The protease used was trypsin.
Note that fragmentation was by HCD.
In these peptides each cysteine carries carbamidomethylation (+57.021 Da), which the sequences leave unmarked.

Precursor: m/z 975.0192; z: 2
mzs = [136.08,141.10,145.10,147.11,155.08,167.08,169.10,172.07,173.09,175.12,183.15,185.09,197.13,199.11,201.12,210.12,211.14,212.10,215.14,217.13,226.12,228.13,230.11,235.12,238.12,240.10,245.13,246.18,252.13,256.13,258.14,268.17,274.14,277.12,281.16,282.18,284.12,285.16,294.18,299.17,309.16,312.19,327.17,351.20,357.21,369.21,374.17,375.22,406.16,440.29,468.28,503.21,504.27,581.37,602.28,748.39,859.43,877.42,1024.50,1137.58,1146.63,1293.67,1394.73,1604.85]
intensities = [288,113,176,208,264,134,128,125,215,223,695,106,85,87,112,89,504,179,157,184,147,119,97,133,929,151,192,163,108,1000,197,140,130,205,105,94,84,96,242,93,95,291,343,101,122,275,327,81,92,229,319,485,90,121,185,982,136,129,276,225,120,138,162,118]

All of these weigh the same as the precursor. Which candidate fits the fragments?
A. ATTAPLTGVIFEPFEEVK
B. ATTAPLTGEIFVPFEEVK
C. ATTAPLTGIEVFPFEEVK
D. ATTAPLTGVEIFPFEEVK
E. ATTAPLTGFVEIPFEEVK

A.

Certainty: very high, 99%
Fragment ions: 147.11: y1, 246.18: y2, 375.22: y3, 504.27: y4, 748.39: y6, 877.42: y7, 1024.50: y8, 1137.58: y9, 1293.67: y11, 1394.73: y12, 1604.85: y14, 173.09: b2, 274.14: b3, 357.21: y3-H2O, 859.43: y7-H2O, 155.08: b2-H2O, 256.13: b3-H2O, 327.17: b4-H2O, 145.10: a2, 258.14: int TGV, 282.18: int APL, 294.18: int PLT-H2O, 312.19: int PLT, 369.21: int PLTG, 374.17: int FEP, 406.16: int FEE, 468.28: int PLTGV, 503.21: int EPFE, 581.37: int PLTGVI, 602.28: int PFEEV